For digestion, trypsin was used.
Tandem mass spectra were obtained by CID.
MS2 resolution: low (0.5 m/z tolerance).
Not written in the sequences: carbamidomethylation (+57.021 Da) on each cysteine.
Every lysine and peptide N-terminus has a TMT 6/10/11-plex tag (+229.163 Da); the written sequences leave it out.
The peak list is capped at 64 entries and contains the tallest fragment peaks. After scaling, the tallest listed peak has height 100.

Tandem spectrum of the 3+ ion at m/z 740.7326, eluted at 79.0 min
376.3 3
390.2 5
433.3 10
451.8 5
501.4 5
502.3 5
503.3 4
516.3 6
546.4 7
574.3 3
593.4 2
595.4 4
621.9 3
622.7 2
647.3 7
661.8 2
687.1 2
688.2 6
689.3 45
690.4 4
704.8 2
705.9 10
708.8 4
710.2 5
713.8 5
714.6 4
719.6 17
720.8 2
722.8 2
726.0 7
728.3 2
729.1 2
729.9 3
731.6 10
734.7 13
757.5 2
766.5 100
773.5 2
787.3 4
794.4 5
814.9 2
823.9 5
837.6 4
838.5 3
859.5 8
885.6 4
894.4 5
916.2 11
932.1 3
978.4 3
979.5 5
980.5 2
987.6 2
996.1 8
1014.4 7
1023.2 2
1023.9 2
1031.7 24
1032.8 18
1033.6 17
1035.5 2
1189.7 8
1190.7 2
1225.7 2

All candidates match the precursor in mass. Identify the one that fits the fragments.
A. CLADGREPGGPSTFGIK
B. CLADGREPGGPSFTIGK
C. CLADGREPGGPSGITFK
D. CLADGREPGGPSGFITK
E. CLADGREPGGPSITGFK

Best fit: B
b and y ions matched to peaks: 22 for A, 26 for B, 21 for C, 21 for D and 21 for E.

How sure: 99%
Interpreted peaks: 376.3: y1 | 390.2: b1 | 433.3: y2 | 451.8: b6^2 | 516.3: b7^2 | 574.3: b3 | 593.4: b9^2 | 595.4: y10^2 | 621.9: b10^2 | 647.3: y4 | 689.3: b4 | 690.4: b4 13C | 713.8: b12^2 | 734.7: parent-H2O^3 | 766.5: y13^2 | 787.3: b13^2 | 823.9: y14^2 | 859.5: y15^2 | 894.4: b15^2 | 916.2: y16^2 | 1189.7: y10 | 1190.7: y10 13C